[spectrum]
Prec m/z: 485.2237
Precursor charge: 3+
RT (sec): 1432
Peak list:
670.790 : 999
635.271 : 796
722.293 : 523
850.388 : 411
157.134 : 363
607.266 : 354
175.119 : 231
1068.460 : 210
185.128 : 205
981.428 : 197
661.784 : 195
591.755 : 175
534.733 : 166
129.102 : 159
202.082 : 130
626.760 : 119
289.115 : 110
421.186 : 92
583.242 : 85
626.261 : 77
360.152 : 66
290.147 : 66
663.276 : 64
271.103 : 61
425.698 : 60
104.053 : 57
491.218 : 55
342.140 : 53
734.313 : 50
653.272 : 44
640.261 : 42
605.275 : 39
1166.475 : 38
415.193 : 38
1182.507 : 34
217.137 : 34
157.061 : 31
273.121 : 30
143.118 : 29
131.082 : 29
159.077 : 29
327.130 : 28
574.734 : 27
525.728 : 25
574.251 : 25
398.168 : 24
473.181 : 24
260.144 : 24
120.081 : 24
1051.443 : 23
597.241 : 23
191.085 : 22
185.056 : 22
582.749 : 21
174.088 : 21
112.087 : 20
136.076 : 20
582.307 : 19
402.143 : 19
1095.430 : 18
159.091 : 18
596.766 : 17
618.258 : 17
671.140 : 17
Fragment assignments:
ion	m/z
y1	175.119
y2	290.147
y3	421.186
y4	607.266
y5	722.293
y6	850.388
y6++	425.698
y7	981.428
y7++	491.218
y8	1068.460
y8++	534.733
y9	1182.507
y9++	591.755
y10++	635.271
y11++	670.790
b2	185.128
y2-NH3	273.121
y8-NH3	1051.443
y8-H2O++	525.728
y9-H2O++	582.749
y9-NH3++	583.242
y10-H2O++	626.261
y10-NH3++	626.760
y11-H2O++	661.784
b8-H2O++	415.193
b10-NH3++	574.251
a2	157.134
int. AS-CO	131.082
int. AS	159.077
int. SN-CO	174.088
int. SN	202.082
int. MK	260.144
int. SNS-H2O	271.103
int. SNS	289.115
int. ASNS	360.152
imm. M	104.053
imm. R-NH3	112.087
imm. W	159.091
Match: IASNSMKDWMDR
Conf.: high, 99%
Modified residues: none | Molecular formula: C60H96N18O20S2 | Precursor mass error: +0.2 ppm | Backbone bonds with an ion: 11 of 11 | Protein match: Uncharacterized protein (Amuc_1910, B2UNK8) | Residues: 96-107 | Residues the ladder does not order: none

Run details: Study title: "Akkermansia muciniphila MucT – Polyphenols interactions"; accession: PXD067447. Biological source: Akkermansia muciniphila ATCC BAA-835. Recorded for this sample: strain: MucT (ATCC BAA-835); material: cells; medium: basal medium; treatment: vehicle control; time: 12 h. Proteins were proteolysed with trypsin. The instrument in this experiment was Orbitrap Exploris 480; ions were fragmented by HCD.